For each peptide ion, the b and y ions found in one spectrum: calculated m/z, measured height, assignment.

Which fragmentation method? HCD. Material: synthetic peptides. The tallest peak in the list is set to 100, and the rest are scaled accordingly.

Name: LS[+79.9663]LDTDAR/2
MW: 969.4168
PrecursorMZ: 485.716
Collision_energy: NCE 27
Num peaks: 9
175.1190 12 y1
246.1561 100 y2
281.0897 17 b2
361.1830 10 y3
394.1738 5 b3
462.2307 41 y4
577.2576 81 y5
690.3417 45 y6
857.3400 23 y7

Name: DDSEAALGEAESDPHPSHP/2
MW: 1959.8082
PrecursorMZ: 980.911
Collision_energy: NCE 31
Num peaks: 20
231.0612 6 b2
253.1295 9 y2
318.0932 13 b3
340.1616 5 y3
437.2143 42 y4
447.1358 14 b4
518.1729 28 b5
589.2100 43 b6
671.3260 100 y6
686.8101 8 y13++
702.2941 16 b7
757.8472 7 y15++
873.3849 10 y8
888.3582 9 b9
1002.4276 13 y9
1073.4647 20 y10
1202.5072 8 y11
1259.5287 59 y12
1372.6128 11 y13
1443.6499 9 y14

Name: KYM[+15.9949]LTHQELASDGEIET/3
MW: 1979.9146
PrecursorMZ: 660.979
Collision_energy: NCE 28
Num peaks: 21
120.0655 20 y1
249.1081 9 y2
292.1656 1 b2
362.1922 1 y3
459.7287 4 b7++
524.2501 10 b8++
552.2850 2 b4
580.7921 10 b9++
616.3106 17 b10++
653.3327 2 b5
659.8267 7 b11++
717.3401 17 b12++
745.8508 23 b13++
790.3916 4 b6
810.3721 100 b14++
866.9142 17 b15++
918.4502 2 b7
931.4355 4 b16++
1047.4928 2 b8
1160.5769 3 b9
1231.6140 3 b10

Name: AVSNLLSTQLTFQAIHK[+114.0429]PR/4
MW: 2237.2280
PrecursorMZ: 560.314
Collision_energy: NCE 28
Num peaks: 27
171.1128 29 b2
175.1190 4 y1
258.1448 4 b3
272.1717 15 y2
372.1878 5 b4
404.5596 2 y9+++
418.2485 4 y6++
482.2778 15 y7++
485.2718 27 b5
514.3096 12 y3
518.6231 3 y12+++
555.8120 37 y8++
598.3559 10 b6
606.3358 100 y9++
651.3685 22 y4
662.8779 100 y10++
685.3879 5 b7
726.9072 29 y11++
764.4526 8 y5
777.4310 21 y12++
786.4356 5 b8
820.9470 64 y13++
835.4897 11 y6
877.4890 32 y14++
914.4942 6 b9
934.0311 10 y15++
963.5483 6 y7